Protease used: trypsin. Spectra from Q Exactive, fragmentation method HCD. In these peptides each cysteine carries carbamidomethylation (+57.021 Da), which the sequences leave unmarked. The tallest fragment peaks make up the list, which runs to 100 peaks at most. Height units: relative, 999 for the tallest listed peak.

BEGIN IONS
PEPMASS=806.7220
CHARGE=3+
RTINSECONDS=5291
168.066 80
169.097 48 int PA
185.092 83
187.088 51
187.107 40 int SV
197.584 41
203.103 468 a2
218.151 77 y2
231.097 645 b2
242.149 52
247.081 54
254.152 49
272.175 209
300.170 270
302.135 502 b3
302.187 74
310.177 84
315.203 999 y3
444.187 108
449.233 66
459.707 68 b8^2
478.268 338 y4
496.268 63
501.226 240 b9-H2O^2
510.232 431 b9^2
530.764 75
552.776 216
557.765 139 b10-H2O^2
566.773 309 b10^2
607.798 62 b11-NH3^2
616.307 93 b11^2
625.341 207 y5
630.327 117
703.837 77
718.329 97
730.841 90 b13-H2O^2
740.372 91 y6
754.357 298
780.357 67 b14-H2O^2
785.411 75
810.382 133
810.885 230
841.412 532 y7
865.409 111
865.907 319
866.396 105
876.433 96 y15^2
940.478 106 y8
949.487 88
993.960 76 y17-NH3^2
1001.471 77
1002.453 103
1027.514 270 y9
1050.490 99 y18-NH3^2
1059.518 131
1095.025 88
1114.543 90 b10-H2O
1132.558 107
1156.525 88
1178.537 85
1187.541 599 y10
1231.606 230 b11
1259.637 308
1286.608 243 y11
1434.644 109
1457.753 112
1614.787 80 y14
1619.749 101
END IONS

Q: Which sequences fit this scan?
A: TEALN[Deamidated]HHNTLVCSVTDFYPAK - highly likely